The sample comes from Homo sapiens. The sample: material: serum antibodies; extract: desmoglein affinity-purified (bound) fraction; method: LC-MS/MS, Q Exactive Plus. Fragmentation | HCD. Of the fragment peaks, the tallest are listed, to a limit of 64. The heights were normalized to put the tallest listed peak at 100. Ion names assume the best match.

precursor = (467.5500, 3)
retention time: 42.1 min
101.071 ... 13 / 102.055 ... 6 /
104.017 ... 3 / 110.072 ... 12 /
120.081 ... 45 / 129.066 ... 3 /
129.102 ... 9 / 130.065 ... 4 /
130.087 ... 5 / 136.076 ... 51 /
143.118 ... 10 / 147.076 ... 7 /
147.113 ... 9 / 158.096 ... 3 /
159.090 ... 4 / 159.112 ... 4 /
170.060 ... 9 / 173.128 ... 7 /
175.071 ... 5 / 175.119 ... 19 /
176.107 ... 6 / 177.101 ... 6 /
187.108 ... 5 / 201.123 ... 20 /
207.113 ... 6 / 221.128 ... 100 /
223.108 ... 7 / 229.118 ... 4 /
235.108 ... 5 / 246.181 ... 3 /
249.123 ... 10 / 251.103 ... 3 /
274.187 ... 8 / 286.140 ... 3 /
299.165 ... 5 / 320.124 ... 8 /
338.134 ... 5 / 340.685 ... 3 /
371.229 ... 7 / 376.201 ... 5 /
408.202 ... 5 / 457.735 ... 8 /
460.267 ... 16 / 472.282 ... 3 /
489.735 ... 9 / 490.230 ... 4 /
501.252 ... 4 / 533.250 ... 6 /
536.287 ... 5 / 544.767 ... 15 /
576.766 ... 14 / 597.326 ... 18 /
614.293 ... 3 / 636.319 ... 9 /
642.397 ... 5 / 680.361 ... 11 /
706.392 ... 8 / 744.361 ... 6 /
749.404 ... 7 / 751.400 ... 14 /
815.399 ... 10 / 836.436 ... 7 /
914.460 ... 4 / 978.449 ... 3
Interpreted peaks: 175.12 -> y1 +R, 274.19 -> y2 +V, 460.27 -> y3 +W, 597.33 -> y4 +H, 299.17 -> y4(2+), 744.36 -> y5 +M[Oxidation], 815.40 -> y6 +A, 408.20 -> y6(2+), 489.74 -> y7(2+) +Y, 533.25 -> y8(2+) +S, 576.77 -> y9(2+) +S, 249.12 -> b2 +TF, 680.36 -> y5-CH4SO, 751.40 -> y6-CH4SO, 376.20 -> y6-CH4SO(2+), 914.46 -> y7-CH4SO, 457.74 -> y7-CH4SO(2+), 501.25 -> y8-CH4SO(2+), 544.77 -> y9-CH4SO(2+), 221.13 -> a2, 147.08 -> int SS-CO, 175.07 -> int SS, 207.11 -> int FS-CO, 223.11 -> int SY-CO, 235.11 -> int FS, 251.10 -> int SY, 320.12 -> int SSY-H2O, 338.13 -> int SSY, 110.07 -> imm(H), 120.08 -> imm(F), 136.08 -> imm(Y), 159.09 -> imm(W)
Hits:
1. TFSSYAM[Oxidation]HWVR (confident)
Elemental formula: C64H89N17O17S
Precursor mass error: -4.4 ppm
Matched intensity: 69%
Backbone bonds with an ion: 9 of 10
Order not shown by the fragments: T1-F2